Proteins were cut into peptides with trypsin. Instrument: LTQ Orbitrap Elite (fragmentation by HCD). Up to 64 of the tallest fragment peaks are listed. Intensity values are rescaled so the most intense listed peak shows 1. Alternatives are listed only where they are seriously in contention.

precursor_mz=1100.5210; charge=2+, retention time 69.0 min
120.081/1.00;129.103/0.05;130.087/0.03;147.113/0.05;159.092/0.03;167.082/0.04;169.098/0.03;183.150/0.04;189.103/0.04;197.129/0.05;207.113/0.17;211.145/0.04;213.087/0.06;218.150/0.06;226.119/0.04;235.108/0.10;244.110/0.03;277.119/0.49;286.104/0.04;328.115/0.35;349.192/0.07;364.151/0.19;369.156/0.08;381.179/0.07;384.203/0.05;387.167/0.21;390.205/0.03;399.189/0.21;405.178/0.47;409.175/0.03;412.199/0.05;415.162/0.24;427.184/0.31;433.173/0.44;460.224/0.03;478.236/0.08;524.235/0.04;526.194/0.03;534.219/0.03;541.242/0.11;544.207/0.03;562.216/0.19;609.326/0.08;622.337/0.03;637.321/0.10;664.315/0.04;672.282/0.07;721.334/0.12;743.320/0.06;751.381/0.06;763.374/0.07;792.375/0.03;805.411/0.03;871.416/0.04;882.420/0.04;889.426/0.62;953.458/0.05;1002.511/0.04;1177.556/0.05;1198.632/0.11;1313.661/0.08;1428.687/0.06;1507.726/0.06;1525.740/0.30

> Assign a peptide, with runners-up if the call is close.
(-17.03)-QSSFEIPDDVPLPAGWEMAK, confident, 99%

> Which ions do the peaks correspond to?
y1 +K (147.113); y2 +A (218.150); y3 +M (349.192); y4 +E (478.236); y5 +W (664.315); y6 +G (721.334); y7 +A (792.375); y8 +P (889.426); y9 +L (1002.511); y11 +VP (1198.632); y12 +D (1313.661); y13 +D (1428.687); y14 +P (1525.740); y14++ (763.374); b3 +(-17.03)-QSS (286.104); b4 +F (433.173); b5 +E (562.216); y1-H2O (129.103); y1-NH3 (130.087); y4-H2O (460.224); y8-H2O (871.416); y14-H2O (1507.726); b4-H2O (415.162); b5-H2O (544.207); a4 (405.178); a5 (534.219); PA internal (169.098); IP-CO internal (183.150); VP internal (197.129); SF-CO internal (207.113); IP internal (211.145); PD internal (213.087); PAG internal (226.119); SF internal (235.108); GW internal (244.110); FE internal (277.119); PDD internal (328.115); SFE internal (364.151); FEI internal (390.205); PAGW internal (412.199); PDDV internal (427.184); PDDVP internal (524.235); PAGWE internal (541.242); PLPAGW internal (622.337); PDDVPL internal (637.321); PAGWEM internal (672.282); imm F (120.081); imm W (159.092)

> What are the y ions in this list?
y1, y2, y3, y4, y5, y6, y7, y8, y9, y11, y12, y13 and y14.